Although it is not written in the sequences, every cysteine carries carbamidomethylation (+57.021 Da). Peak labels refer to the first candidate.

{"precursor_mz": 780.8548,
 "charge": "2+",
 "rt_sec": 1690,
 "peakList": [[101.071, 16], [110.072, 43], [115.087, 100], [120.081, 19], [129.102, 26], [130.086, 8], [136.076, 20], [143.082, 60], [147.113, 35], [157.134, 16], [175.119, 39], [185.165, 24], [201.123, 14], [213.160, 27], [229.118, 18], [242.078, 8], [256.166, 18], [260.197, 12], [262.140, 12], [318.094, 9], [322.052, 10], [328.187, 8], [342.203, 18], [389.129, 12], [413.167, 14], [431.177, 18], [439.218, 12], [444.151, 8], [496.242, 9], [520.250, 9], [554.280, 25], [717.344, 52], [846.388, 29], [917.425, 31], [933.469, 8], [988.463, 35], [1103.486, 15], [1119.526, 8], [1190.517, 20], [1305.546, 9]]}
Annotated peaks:
* 175.119 = y1 +R
* 554.280 = y5
* 717.344 = y6 +Y
* 846.388 = y7 +E
* 917.425 = y8 +A
* 988.463 = y9 +A
* 1103.486 = y10 +D
* 1190.517 = y11 +S
* 1305.546 = y12 +D
* 143.082 = b1 +(+43.01)-V
* 256.166 = b2 +L
* 115.087 = a1
* 201.123 = int. LD-28
* 229.118 = int. LD
* 318.094 = int. DSD
* 389.129 = int. DSDA
* 431.177 = int. LDSD
* 101.071 = imm(Q)
* 110.072 = imm(H)
* 136.076 = imm(Y)
Sequences that fit: {"(+43.01)-VLDSDAAEYGGHQR": 0.99}
Chemical formula: C64H97N21O25
Monoisotopic mass: 1559.6964 Da
Precursor mass error: -0.9 ppm
Share of listed intensity explained: 67%
From protein: 1,4-alpha-glucan-branching enzyme (GBE1, Q04446)
Protein positions: 649-662
Neutral mass: 1559.695 Da
Order not fixed by the main ion series: G10-Q13

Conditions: The sample analysed here came from Homo sapiens. Sample conditions: clinical group: histologically normal; time: adult; material: monocytes; extract: basic reversed-phase peptide fractionation; method: basic reversed-phase fractionation, LTQ Orbitrap Velos; fraction: 13. For these spectra the fragmentation method was HCD.